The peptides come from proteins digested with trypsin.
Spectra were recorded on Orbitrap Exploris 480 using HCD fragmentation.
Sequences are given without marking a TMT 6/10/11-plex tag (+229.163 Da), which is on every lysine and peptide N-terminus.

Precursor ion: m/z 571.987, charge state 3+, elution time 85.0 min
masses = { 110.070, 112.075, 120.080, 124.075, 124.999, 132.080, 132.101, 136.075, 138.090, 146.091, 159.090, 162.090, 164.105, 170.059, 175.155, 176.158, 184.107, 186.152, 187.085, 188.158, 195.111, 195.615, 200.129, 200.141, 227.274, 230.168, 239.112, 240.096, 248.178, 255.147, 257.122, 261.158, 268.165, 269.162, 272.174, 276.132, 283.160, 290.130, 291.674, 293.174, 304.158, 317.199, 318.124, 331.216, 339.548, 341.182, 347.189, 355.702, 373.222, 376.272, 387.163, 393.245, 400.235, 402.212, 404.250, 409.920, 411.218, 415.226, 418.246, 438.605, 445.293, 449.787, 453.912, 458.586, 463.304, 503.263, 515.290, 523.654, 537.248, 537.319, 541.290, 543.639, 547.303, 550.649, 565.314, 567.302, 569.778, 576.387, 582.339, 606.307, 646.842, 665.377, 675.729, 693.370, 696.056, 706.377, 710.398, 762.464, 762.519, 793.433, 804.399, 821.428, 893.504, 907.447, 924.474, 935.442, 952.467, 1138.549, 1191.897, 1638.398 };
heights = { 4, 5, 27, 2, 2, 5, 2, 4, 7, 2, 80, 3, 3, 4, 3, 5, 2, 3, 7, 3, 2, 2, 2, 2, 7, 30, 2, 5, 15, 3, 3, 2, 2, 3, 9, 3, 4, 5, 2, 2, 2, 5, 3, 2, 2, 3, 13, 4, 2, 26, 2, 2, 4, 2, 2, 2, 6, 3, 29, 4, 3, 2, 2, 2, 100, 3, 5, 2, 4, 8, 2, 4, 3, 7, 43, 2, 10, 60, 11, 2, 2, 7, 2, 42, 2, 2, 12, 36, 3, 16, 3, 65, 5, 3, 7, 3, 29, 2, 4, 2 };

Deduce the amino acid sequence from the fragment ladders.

Neutral mass 1712.939 Da (precursor m/z 571.987, 3+).

The y ladder begins at 19.018 (water plus a proton) and is read from the C-terminus:
y1 376.272: +357.254 = K(+229.16)
y2 463.304: +87.032 = S
y3 576.387: +113.083 = L/I
y4 762.464: +186.077 = W
y5 893.504: +131.040 = M
Remaining mass between the last y ion and MH+: 820.44 = a gap (residues unknown)

b ladder from the N-terminus, baseline proton = 1.007:
b1 317.199: +316.192 = S with the terminal +229.16
b2 418.246: +101.047 = T
b3 565.314: +147.068 = F
b4 693.370: +128.056 = Q
b5 821.428: +128.058 = Q
b6 952.467: +131.039 = M
b7 1138.549: +186.082 = W
From: last b ion; to: whole peptide (MH+ - H2O); difference: 557.39 = a gap (residues unknown)

The peptide assignment is STFQQMWISK, for which the calculated mass is 1712.933 Da. Caveat: nothing in these steps tells L from I.

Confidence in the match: high
Peaks accounted for:
376.272 y(1)
463.304 y(2)
576.387 y(3)
762.464 y(4)
893.504 y(5)
317.199 b(1)
418.246 b(2)
565.314 b(3)
693.370 b(4)
821.428 b(5)
952.467 b(6)
1138.549 b(7)
445.293 y(2)-H2O
373.222 y(4)-NH3^2
400.235 b(2)-H2O
547.303 b(3)-H2O
804.399 b(5)-NH3
935.442 b(6)-NH3
537.319 a(3)
665.377 a(4)
793.433 a(5)
924.474 a(6)
257.122 internal-QQ
276.132 internal-FQ
290.130 internal-MW-CO
318.124 internal-MW
120.080 imm. F
159.090 imm. W
230.168 whole tag